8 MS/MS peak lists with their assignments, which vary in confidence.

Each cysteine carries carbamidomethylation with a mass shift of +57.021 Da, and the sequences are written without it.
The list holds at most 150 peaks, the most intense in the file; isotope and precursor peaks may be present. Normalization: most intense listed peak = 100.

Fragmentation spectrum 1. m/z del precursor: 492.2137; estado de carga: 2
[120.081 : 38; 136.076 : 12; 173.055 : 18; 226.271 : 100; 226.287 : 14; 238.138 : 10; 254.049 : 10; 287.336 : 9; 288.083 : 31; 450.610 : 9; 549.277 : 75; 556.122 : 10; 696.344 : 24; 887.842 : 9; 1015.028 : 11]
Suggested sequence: DGDFPYNR (probable)
Error: -1.6 ppm
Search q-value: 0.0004
Organism: Chlamydomonas reinhardtii
Order taken from the database: D1-G2, P5-R8
Interpreted peaks:
ion	m/z
imm F	120.081
imm Y	136.076
b2	173.055
b3	288.083
y4	549.277
y5	696.344

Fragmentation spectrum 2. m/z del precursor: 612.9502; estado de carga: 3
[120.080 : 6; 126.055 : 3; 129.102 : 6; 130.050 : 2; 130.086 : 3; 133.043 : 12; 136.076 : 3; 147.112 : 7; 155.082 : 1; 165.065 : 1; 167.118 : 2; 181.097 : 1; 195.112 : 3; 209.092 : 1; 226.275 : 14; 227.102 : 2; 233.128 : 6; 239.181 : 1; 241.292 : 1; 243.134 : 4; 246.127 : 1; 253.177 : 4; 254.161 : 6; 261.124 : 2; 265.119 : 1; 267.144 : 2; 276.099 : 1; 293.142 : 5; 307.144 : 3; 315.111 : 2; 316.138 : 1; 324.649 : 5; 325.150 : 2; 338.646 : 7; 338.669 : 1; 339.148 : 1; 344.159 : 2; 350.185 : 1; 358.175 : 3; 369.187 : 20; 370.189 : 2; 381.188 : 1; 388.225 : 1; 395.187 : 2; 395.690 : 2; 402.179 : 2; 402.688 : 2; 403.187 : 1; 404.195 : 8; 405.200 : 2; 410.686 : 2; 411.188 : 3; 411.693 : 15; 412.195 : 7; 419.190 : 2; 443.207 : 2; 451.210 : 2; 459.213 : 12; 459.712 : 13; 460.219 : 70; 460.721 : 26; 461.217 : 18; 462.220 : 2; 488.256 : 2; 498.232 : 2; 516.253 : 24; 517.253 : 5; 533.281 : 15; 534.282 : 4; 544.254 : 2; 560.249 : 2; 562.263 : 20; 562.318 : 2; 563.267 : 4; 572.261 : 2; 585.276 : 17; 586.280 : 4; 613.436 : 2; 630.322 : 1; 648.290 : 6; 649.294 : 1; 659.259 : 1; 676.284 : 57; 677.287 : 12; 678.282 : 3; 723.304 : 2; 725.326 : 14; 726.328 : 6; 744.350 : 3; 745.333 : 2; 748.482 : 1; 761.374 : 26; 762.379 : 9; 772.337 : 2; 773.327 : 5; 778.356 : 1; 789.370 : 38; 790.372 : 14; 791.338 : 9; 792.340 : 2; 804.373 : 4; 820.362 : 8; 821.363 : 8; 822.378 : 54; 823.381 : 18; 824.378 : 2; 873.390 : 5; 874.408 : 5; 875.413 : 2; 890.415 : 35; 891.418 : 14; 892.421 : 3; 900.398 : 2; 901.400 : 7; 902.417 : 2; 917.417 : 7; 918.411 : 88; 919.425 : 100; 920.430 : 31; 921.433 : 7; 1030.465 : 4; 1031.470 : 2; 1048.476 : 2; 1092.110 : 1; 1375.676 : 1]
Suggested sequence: EAQKGTSSELAGMADDAR (likely)
Interpreted peaks:
ion	m/z
y3 2+	181.097
int(EL)	243.134
y5-H2O 2+	265.119
y3-NH3	344.159
b8 2+	395.187
y9-H2O 2+	451.210
b9 2+	459.712
y9 2+	460.219
y9 2+ 13C	460.721
b10 2+	516.253
y6	678.282
a8	761.374
a8 13C	762.379
b8-NH3	772.337
b8	789.370
b8 13C	790.372
a9	890.415
a9 13C	891.418
a9 13C2	892.421
b9-H2O	900.398
b9-NH3	901.400
y9-NH3	902.417
b9	918.411
y9	919.425
y9 13C	920.430
y9 13C2	921.433
y10-H2O	1030.465
y10-H2O 13C	1031.470
y10	1048.476

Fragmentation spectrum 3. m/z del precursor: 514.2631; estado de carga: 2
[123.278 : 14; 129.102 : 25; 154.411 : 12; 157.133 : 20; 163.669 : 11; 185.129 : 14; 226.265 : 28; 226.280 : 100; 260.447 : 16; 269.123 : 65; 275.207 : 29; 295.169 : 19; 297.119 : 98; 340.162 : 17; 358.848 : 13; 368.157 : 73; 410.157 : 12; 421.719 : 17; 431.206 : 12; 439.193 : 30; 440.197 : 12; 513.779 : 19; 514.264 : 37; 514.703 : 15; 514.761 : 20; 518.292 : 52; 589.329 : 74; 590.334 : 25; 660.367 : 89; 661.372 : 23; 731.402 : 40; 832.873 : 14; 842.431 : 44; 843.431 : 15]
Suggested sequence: (-17.03)-QGGAAAAGGEKK (probable)
Error: +2.2 ppm
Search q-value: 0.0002
Organism: Chlamydomonas reinhardtii
Order taken from the database: Q1-A4, G8-E10
Interpreted peaks:
ion	m/z
y1-H2O	129.102
a4	269.123
y2	275.207
y6 2+	295.169
b4	297.119
a5	340.162
b5	368.157
y10-NH3 2+	421.719
b6	439.193
b6 13C	440.197
parent 2+	514.264
parent 2+ 13C	514.761
y5	518.292
y6	589.329
y6 13C	590.334
y7	660.367
y7 13C	661.372
y8	731.402
y10-NH3	842.431
y10-NH3 13C	843.431

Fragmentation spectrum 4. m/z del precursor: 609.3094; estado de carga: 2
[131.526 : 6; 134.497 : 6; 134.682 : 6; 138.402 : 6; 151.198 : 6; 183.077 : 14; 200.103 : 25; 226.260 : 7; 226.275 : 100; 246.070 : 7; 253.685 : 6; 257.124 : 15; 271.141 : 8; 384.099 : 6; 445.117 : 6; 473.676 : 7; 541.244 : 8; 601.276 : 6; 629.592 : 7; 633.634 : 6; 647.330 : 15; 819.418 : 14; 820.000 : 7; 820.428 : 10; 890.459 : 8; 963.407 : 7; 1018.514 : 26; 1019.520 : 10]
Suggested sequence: AQGAATAATEQAK (probable)
Error: -0.4 ppm
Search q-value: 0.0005
Organism: Chlamydomonas reinhardtii
Order taken from the database: A1-Q2, T6-A7, A8-K13
Interpreted peaks:
ion	m/z
b2-NH3	183.077
b2	200.103
b3	257.124
y6	647.330
y8	819.418
y8 13C	820.428
y9	890.459
y11	1018.514
y11 13C	1019.520

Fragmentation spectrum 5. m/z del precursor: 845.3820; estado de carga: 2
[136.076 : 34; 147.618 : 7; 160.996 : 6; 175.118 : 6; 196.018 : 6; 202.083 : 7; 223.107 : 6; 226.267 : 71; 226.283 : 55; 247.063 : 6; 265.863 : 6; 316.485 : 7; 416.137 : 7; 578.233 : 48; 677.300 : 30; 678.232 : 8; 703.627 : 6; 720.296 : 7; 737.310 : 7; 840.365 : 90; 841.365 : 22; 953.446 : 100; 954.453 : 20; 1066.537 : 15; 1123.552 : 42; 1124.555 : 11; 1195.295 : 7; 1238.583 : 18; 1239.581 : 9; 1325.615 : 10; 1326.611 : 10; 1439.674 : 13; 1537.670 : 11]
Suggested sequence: YSNSDGIIYVGCGER (confident)
Error: +1.8 ppm
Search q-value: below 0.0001
Organism: Chlamydomonas reinhardtii
Order taken from the database: Y1-S2, G11-E14
Interpreted peaks:
ion	m/z
imm Y	136.076
y1	175.118
int(SN)	202.083
a2	223.107
y5	578.233
y6	677.300
b7	737.310
y7	840.365
y7 13C	841.365
y8	953.446
y8 13C	954.453
y9	1066.537
y10	1123.552
y10 13C	1124.555
y11	1238.583
y11 13C	1239.581
y12	1325.615
y12 13C	1326.611
y13	1439.674

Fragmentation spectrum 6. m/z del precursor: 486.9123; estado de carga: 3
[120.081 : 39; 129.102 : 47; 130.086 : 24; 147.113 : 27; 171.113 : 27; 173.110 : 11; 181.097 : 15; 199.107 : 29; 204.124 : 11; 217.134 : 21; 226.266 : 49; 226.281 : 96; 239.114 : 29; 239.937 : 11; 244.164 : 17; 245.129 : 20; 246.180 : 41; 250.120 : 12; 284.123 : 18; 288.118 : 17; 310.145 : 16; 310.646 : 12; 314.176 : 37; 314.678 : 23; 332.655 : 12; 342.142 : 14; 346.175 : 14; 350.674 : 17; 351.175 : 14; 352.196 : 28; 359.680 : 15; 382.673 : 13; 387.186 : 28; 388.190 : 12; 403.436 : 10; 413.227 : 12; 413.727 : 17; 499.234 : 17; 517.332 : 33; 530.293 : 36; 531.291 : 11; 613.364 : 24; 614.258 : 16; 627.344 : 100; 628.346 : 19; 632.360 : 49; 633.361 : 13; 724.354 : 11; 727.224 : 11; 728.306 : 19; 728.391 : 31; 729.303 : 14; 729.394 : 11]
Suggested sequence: HTIM(+15.99)DNVDTAVVK (confident)
Error: -2.3 ppm
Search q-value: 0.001
Organism: Chlamydomonas reinhardtii
Order taken from the database: H1-T2, T9-V11
Interpreted peaks:
ion	m/z
y1-H2O	129.102
y1-NH3	130.086
y1	147.113
b2	239.114
y2	246.180
b4 2+	250.120
int(DTA)	288.118
b3	352.196
int(VDTA)	387.186
int(VDTA) 13C	388.190
b4	499.234
y5	517.332
b5	614.258
y6	632.360
y6 13C	633.361
b6	728.306
b6 13C	729.303

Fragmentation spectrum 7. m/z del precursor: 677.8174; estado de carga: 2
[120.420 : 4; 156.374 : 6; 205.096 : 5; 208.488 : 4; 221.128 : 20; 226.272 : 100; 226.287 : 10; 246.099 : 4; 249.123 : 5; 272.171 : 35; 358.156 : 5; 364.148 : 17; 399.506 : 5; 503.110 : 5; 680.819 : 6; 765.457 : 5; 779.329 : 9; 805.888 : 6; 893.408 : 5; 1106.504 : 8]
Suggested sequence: TFDVINYDDPR (probable)
Error: +0.1 ppm
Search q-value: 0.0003
Order taken from the database: T1-F2, V4-I5, N6-D9, P10-R11
Interpreted peaks:
ion	m/z
a2	221.128
b2	249.123
y2	272.171
b3	364.148
y6	779.329
y9	1106.504

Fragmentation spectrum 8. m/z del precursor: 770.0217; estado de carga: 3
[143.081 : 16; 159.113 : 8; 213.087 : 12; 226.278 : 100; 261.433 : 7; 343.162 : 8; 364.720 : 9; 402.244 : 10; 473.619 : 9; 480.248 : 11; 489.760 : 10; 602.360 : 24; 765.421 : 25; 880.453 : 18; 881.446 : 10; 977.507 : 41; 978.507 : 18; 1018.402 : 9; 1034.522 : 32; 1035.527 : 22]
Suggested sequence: AAAEVM(+15.99)DGEGAANAGPDYSIVQR (probable)
Error: -0.2 ppm
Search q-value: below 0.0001
Order taken from the database: A3-E4, V5-A11, A12-A14, S19-I20, V21-R23
Interpreted peaks:
ion	m/z
b2	143.081
int(PD)	213.087
b4	343.162
y3	402.244
y8-H2O 2+	480.248
y5	602.360
y6	765.421
y7	880.453
y8	977.507
y8 13C	978.507
b11	1018.402
y9	1034.522
y9 13C	1035.527

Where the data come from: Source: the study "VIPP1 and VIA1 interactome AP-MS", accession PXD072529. Organisms in this study: Synechocystis sp. PCC 6803 and Chlamydomonas reinhardtii. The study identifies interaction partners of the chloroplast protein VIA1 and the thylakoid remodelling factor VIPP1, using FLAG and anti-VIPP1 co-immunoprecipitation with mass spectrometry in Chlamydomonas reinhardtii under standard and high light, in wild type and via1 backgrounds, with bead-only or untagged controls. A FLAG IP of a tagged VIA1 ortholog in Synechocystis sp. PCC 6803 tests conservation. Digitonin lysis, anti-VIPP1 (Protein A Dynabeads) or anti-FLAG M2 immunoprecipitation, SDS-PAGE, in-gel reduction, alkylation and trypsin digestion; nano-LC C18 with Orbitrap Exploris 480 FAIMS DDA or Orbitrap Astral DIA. The sample: extract: co-immunoprecipitation eluate, in-gel trypsin digest. The peptides come from proteins digested with trypsin. Method used for fragmentation: HCD.